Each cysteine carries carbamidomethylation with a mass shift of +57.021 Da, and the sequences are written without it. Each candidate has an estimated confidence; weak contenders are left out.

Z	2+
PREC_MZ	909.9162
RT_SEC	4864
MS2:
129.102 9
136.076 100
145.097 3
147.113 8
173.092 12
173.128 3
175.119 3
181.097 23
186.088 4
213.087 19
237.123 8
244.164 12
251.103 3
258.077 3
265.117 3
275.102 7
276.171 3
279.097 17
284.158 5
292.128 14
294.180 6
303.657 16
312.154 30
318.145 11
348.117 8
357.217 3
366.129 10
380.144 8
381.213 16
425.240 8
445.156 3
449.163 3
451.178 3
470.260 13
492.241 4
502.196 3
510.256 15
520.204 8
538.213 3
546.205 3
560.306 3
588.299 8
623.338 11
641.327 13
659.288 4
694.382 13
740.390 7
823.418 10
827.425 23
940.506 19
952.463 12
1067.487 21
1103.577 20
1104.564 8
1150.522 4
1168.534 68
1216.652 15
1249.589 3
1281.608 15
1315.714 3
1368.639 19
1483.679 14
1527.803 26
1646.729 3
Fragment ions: y1 = 147.113; y2 = 294.180; y3 = 381.213; y4 = 510.256; y5 = 623.338; y6 = 694.382; y7 = 823.418; y8 = 952.463; y9 = 1067.487; y10 = 1168.534; y11 = 1281.608; y12 = 1368.639; y13 = 1483.679; y14 = 1646.729; b2 = 173.092; b4 = 451.178; b5 = 538.213; y1-H2O = 129.102; y2-H2O = 276.171; y4-H2O = 492.241; y10-H2O = 1150.522; b3-H2O = 318.145; b5-H2O = 520.204; a2 = 145.097; int(TY-CO) = 237.123; int(YD-CO) = 251.103; int(TY) = 265.117; int(YD) = 279.097; int(YDS-H2O) = 348.117; int(YDS) = 366.129; int(TYD) = 380.144; int(DEEA) = 445.156; imm. Y = 136.076
Putative peptide: ATYDSITDEEALESFK 99%
Elemental formula: C79H119N17O32
Error: -1.6 ppm
Share of listed intensity explained: 58%
Cleavages seen: 14 of 15
From protein: Tryptophan synthase beta chain (trpB, Q8DVF3)
Position in protein: 327-342
Measured neutral mass: 1817.818 Da
Order taken from the database: A1-T2
Likely also present: YQPDVLYLSVGNPEPK, 2+, precursor 909.97. Ions: y2 = 244.164; b2 = 292.128; y4 = 470.260; y6 = 641.327; y7 = 740.390; y8 = 827.425; y9 = 940.506; y10 = 1103.577; y11 = 1216.652; y12 = 1315.714; y14 = 1527.803

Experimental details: The sample was prepared from Streptococcus mutans serotype C. Experimental condition: material: cytoplasmic membrane; medium: Terleckyj defined medium; genotype: wild type. Protein cleavage by trypsin. For these measurements the instrument was Q Exactive HF.